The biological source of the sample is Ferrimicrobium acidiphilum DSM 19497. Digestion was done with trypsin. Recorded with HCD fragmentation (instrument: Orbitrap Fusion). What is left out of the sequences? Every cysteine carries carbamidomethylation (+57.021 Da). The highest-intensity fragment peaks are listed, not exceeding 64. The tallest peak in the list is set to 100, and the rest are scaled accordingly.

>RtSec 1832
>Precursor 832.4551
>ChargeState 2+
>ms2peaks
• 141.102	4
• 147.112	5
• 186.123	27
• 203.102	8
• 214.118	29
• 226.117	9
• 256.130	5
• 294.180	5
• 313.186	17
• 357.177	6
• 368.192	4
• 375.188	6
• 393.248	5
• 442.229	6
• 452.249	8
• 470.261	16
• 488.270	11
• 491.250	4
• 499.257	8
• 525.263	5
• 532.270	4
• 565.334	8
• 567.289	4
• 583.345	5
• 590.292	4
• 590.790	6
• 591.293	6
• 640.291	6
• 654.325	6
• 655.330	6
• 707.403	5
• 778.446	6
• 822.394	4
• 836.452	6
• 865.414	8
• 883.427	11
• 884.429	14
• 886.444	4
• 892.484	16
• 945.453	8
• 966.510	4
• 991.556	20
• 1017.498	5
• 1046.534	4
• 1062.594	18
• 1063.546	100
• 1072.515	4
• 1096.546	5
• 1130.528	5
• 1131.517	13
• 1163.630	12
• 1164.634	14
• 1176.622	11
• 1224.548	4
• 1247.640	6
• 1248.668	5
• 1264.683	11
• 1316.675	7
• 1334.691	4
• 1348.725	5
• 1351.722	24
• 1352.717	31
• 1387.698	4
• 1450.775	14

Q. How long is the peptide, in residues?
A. Its length is 16 residues.

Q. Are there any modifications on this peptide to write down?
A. No modifications to list.

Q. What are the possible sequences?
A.
1) NVVSTTAVNANTVVFK (confidence 0.99)

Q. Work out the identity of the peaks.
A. 147.112 -> y1+ | 186.123 -> a2+ | 214.118 -> b2+ | 294.180 -> y2+ | 313.186 -> b3+ | 393.248 -> y3+ | 655.330 -> b7-H2O+ | 707.403 -> y6+ | 778.446 -> y7+ | 892.484 -> y8+ | 991.556 -> y9+ | 1062.594 -> y10+ | 1163.630 -> y11+ | 1164.634 -> y11+ iso1 | 1264.683 -> y12+ | 1334.691 -> y13-NH3+ | 1351.722 -> y13+ | 1352.717 -> b14-H2O+ | 1450.775 -> y14+

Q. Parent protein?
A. Bacterial extracellular solute-binding protein (FEAC_09250, A0A0D8FVB3), residues 157 to 172.

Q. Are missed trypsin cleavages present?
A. None present.

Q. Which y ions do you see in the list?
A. y1, y2, y3, y6, y7, y8, y9, y10, y11, y12, y13 and y14.